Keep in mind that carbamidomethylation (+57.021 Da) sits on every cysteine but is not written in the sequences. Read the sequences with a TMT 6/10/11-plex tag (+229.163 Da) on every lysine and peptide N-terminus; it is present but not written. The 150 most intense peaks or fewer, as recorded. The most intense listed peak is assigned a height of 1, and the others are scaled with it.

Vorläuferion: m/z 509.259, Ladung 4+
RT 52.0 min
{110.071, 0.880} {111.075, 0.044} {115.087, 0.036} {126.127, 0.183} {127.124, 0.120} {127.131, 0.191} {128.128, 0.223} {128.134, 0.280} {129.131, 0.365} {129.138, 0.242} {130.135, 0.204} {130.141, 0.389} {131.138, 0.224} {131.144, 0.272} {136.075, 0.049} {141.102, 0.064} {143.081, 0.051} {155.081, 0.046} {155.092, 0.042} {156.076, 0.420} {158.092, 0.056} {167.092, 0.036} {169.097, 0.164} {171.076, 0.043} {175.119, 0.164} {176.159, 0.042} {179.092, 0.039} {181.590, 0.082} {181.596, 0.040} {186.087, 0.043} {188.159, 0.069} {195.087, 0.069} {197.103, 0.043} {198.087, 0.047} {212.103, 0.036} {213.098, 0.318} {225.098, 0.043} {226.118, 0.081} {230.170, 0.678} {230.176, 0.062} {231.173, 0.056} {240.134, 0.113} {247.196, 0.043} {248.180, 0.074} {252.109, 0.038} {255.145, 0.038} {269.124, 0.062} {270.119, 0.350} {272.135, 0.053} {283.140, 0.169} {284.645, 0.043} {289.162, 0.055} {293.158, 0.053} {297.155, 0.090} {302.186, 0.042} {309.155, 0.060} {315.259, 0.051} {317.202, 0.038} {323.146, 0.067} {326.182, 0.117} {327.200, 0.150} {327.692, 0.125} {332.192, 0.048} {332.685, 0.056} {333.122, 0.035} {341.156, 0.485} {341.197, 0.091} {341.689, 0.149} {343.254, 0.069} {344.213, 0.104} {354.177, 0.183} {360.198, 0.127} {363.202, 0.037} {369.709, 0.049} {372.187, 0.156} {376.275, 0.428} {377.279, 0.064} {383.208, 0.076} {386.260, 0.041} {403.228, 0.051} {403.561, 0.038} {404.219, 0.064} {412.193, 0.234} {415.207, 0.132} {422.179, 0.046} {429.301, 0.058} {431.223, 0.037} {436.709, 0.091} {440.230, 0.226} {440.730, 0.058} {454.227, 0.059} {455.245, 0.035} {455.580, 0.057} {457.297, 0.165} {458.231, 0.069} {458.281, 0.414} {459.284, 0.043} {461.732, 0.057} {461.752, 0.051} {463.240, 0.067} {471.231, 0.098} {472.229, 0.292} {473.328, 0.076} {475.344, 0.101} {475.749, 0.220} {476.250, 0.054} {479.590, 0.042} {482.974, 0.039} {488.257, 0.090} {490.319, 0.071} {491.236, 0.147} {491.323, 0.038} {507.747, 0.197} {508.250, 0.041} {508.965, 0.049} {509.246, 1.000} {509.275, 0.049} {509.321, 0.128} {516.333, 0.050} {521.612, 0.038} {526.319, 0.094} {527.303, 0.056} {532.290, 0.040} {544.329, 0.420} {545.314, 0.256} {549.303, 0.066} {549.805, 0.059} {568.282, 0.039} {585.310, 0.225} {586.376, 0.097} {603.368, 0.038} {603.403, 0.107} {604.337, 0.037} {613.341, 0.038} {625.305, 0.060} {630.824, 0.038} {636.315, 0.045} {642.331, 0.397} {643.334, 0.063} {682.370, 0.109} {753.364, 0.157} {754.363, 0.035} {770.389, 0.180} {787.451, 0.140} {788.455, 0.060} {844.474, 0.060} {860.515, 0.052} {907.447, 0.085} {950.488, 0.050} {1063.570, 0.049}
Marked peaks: y1 +R = 175.119, y2 +N = 289.162, y3 +A = 360.198, y4 +Q = 488.257, y5 +P = 585.310, y5^2+ = 293.158, y6 +G = 642.331, y7 +Q = 770.389, y8 +H = 907.447, y8^2+ = 454.227, b1 +L = 343.254, b2 +N(deam) = 458.281, b3 +S = 545.314, b4 +H = 682.370, b4^2+ = 341.689, b5^2+ +M(ox) = 415.207, b6^2+ +N = 472.229, y1-NH3 = 158.092, y2-NH3 = 272.135, y4-NH3 = 471.231, y5-NH3 = 568.282, y5-NH3^2+ = 284.645, y6-NH3 = 625.305, y7-NH3 = 753.364, b3-H2O = 527.303, b4-H2O^2+ = 332.685, b7-CH4SO = 950.488, b8-CH4SO = 1063.570, a1 = 315.259, int QGP = 283.140, int PQA = 297.155, int HQG = 323.146, int M(ox)NA = 333.122, int GPQA = 354.177, immonium H = 110.071, cleaved tag = 230.170, reporter ion = 126.127, reporter ion = 127.124, reporter ion = 127.131, reporter ion = 128.128, reporter ion = 128.134, reporter ion = 129.131, reporter ion = 129.138, reporter ion = 130.135, reporter ion = 130.141, reporter ion = 131.138, reporter ion = 131.144, immonium H 13C = 111.075, cleaved tag 13C = 231.173, b2 13C = 459.284, y6 13C = 643.334, y7-NH3 13C = 754.363
ID: LN(deam)SHM(ox)NALHQGPQANR
P(correct): 0.95
Competing matches: none
PTMs: deamidation on N2 and oxidation on M5; Molecular formula: C81[13C]4H137N28[15N]O27S; Bond coverage: 14 of 15; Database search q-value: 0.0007; Protein: Glucose-6-phosphate 1-dehydrogenase (G6PD, A0A0B8RVW4); Position in protein: 121-136; Observed mass: 2033.007 Da; Residues the ladder does not order: A7-L8

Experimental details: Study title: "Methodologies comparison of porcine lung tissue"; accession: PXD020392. Origin (species): Sus scrofa domesticus. Experimental condition: material: lung tissue; tmt mix: control and hydrogen sulfide inhalation lung samples; fraction: fraction 4. The protease here was trypsin. The measurements used Orbitrap Fusion Lumos as the mass spectrometer and HCD for fragmentation.